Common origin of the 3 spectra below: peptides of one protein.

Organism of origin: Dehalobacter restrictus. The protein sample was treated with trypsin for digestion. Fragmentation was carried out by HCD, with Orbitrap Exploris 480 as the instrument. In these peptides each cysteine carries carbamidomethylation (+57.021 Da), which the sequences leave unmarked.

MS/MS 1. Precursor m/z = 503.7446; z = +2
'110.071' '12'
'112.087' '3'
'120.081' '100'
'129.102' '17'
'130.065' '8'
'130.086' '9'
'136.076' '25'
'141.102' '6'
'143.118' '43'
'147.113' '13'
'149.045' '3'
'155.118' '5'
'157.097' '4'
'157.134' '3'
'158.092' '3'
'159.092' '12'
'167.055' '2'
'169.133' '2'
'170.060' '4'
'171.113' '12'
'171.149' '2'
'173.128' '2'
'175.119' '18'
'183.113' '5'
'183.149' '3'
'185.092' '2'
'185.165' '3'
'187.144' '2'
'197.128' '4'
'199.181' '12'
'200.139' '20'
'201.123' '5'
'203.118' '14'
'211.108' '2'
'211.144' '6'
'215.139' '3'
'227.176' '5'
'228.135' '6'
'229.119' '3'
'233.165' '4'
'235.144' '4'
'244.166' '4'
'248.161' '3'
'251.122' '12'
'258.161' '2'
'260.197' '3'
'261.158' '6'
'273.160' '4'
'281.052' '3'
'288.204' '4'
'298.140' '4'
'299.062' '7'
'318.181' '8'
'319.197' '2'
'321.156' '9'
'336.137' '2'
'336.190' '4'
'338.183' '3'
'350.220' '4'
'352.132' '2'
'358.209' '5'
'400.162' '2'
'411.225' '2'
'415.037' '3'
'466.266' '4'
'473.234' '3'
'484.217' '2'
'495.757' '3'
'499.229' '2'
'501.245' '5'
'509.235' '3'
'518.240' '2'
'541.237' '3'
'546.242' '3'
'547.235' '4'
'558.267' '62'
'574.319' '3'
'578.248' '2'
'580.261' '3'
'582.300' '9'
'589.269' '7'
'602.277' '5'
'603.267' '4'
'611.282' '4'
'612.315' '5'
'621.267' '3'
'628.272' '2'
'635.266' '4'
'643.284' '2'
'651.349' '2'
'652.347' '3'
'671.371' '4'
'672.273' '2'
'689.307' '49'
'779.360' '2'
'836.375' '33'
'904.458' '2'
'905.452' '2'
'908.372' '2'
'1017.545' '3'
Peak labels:
R-NH3 immonium 112.087
F immonium 120.081
Y immonium 136.076
a2 143.118
y1-NH3 158.092
b2 171.113
y1 175.119
int(LF-CO) 233.165
int(LF) 261.158
b3 318.181
y2-NH3 321.156
int(FMG) 336.137
y2 338.183
int(MGY) 352.132
y3-NH3 484.217
y3 501.245
y4-NH3 541.237
y4 558.267
y5 689.307
y6 836.375
Candidate sequences:
1. GLFMGYYR [near certain, 99%]
Looks chimeric with: IVHFDIDPAEINK [z=3] - y1 147.113, b3 350.220, y5 574.319, b5 612.315, y6 671.371

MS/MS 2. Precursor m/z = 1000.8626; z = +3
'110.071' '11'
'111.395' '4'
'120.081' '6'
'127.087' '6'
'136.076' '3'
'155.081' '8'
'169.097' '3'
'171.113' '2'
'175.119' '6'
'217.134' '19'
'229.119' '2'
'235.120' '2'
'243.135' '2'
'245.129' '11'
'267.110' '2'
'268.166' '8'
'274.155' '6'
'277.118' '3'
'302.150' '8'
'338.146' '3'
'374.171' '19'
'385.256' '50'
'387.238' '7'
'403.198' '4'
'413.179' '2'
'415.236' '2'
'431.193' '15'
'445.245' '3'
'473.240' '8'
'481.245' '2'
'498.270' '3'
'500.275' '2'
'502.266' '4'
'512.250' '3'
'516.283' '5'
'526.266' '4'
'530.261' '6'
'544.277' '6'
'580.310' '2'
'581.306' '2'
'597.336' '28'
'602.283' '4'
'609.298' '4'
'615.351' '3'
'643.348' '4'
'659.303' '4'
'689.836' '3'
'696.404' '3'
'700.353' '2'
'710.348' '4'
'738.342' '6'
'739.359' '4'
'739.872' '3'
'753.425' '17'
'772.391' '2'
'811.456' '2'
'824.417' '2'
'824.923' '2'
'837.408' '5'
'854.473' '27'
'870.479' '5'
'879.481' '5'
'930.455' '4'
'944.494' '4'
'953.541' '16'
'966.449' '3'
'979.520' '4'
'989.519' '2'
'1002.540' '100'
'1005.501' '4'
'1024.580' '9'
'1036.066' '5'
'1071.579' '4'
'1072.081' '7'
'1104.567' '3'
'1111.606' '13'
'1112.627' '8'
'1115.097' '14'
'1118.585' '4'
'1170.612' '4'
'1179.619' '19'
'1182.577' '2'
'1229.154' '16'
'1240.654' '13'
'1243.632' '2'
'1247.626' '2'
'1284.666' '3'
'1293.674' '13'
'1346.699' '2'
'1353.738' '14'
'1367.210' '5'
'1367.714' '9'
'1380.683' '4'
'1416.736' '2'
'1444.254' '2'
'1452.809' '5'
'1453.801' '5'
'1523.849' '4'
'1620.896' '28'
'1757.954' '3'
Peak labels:
H immonium 110.071
F immonium 120.081
int(GP-CO) 127.087
int(GP) 155.081
int(PA) 169.097
b2 171.113
y1 175.119
int(PF-CO) 217.134
int(EV) 229.119
int(HP) 235.120
int(LE) 243.135
int(PF) 245.129
int(EH) 267.110
b3 268.166
int(FE) 277.118
int(GPF) 302.150
int(AEH) 338.146
int(PFE) 374.171
y3 385.256
a4 387.238
b4 415.236
int(GPFE) 431.193
int(PFEV) 473.240
a5 516.283
b5-H2O 526.266
b5 544.277
y5-NH3 580.310
y5 597.336
int(PFEVE) 602.283
a6 615.351
b6 643.348
y6 696.404
y7 753.425
b7 772.391
b16++ 824.417
b16++ 13C 824.923
y8 854.473
y17-H2O++ 870.479
y17++ 879.481
b9 930.455
y9 953.541
y19++ 979.520
y10 1024.580
y20++ 1036.066
y21++ 1071.579
y21++ 13C 1072.081
y11 1111.606
y22++ 1115.097
y23-H2O++ 1170.612
y23++ 1179.619
y24++ 1229.154
y12 1240.654
b12 1243.632
y25-H2O++ 1284.666
y25++ 1293.674
y13 1353.738
y26++ 1367.210
y26++ 13C 1367.714
b13 1380.683
y28++ 1444.254
y14 1452.809
y14 13C 1453.801
y15 1523.849
y16 1620.896
y17 1757.954
Candidate sequences:
1. IGPFEVESALAEHPAVLESAVTGVPDPIR [near certain, 99%]

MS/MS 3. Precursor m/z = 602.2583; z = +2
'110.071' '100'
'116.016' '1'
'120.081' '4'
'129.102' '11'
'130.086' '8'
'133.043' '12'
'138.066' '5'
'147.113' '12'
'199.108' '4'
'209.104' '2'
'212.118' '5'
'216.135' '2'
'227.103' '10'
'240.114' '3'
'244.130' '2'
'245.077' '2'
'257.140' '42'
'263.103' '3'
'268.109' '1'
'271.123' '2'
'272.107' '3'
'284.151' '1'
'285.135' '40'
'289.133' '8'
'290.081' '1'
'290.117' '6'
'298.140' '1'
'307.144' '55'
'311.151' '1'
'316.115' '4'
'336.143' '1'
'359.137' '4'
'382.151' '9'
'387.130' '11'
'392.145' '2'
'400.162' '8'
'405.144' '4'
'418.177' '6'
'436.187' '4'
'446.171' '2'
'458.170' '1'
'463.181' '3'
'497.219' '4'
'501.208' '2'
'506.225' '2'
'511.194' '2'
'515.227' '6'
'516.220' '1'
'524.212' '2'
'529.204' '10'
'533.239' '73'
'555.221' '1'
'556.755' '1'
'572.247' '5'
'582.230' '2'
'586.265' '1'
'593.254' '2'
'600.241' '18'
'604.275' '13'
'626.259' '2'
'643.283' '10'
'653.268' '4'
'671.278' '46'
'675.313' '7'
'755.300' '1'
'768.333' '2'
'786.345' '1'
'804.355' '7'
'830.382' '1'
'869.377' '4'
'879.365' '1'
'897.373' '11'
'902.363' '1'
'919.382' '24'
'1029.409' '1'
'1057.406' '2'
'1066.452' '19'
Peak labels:
H immonium 110.071
F immonium 120.081
y1-H2O 129.102
y1-NH3 130.086
C(cam) immonium 133.043
y1 147.113
int(PE-CO) 199.108
int(PE) 227.103
int(DE) 245.077
a2 257.140
int(FD) 263.103
b2 285.135
y2-H2O 289.133
int(EC) 290.081
y2-NH3 290.117
int(APE) 298.140
y2 307.144
int(DEA) 316.115
b6++ 336.143
b3-H2O 382.151
int(PEC) 387.130
int(FDE) 392.145
b3 400.162
y3-H2O 418.177
y3 436.187
int(APEC) 458.170
int(FDEA) 463.181
a4 501.208
b4-H2O 511.194
y4-H2O 515.227
b4 529.204
y4 533.239
a5 572.247
b5-H2O 582.230
y5-H2O 586.265
p-H2O++ 593.254
b5 600.241
y5 604.275
a6 643.283
b6-H2O 653.268
b6 671.278
y6 675.313
b7 768.333
y7-H2O 786.345
y7 804.355
a8 869.377
b8-H2O 879.365
b8 897.373
y8-NH3 902.363
y8 919.382
a9 1029.409
b9 1057.406
y9 1066.452
Candidate sequences:
1. HFDEAAPECK [near certain, 99%]

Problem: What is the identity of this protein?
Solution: AMP-binding protein (GQ588_09185, A0A857DHM1).

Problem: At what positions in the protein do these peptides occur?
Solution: HFDEAAPECK (151-160), GLFMGYYR (414-421), IGPFEVESALAEHPAVLESAVTGVPDPIR (466-494).

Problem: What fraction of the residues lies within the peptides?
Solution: 47 out of 562 residues (8%).